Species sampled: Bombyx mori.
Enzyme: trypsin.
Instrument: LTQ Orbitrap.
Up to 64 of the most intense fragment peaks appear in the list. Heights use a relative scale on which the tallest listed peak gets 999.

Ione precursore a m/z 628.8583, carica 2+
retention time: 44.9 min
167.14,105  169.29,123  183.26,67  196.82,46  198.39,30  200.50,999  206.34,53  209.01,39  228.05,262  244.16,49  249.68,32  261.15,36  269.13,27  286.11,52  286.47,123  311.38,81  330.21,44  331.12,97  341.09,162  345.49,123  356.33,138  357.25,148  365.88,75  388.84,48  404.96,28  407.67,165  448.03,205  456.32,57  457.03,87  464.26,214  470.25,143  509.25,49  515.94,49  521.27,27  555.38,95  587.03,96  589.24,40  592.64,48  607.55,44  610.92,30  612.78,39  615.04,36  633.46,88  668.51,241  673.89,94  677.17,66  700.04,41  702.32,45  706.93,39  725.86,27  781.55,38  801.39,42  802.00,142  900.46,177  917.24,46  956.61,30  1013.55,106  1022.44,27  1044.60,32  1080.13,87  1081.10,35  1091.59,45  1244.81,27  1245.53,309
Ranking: {"GDQ(deam)SSLIVVLPK": "55%"}
Measured neutral mass: 1255.702 Da
Fragment annotation:
244.16: y2 +PK
357.25: y3 +L
456.32: y4 +V
555.38: y5 +V
781.55: y7 +LI
589.24: b6
702.32: b7 +I
801.39: b8 +V
900.46: b9 +V
1013.55: b10 +L